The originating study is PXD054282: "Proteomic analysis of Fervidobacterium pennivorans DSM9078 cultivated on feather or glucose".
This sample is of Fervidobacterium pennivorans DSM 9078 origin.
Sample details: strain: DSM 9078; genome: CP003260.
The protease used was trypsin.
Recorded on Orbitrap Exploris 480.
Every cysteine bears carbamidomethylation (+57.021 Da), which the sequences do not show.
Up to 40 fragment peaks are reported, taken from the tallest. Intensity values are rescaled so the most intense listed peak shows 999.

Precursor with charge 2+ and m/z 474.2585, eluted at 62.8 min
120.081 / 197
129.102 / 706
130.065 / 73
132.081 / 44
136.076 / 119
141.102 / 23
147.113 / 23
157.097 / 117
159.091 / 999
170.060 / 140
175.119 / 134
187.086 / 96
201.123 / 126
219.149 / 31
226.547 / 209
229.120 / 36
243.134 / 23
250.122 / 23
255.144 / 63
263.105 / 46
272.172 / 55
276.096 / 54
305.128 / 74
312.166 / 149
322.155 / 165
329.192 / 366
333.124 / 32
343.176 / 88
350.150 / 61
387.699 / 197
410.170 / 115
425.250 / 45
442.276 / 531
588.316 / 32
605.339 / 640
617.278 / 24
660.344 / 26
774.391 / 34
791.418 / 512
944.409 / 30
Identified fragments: 129.102 is a2; 136.076 is imm(Y); 157.097 is b2; 159.091 is imm(W); 175.119 is y1; 255.144 is y2-NH3; 272.172 is y2; 312.166 is y3-NH3; 322.155 is int WY-CO; 329.192 is y3; 343.176 is b3; 350.150 is int WY; 387.699 is y6-NH3^2; 425.250 is y4-NH3; 442.276 is y4; 588.316 is y5-NH3; 605.339 is y5; 774.391 is y6-NH3; 791.418 is y6
Proposed peptides: {"GVWYIGPR": "high, 99%"}
Mods: none
Formula: C46H66N12O10
Theoretical neutral mass: 946.5025 Da
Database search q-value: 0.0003
From protein: Beta-propeller domain-containing protein, methanol dehydrogenase (Ferpe_1857, H9UEG4)
Taxon: Fervidobacterium pennivorans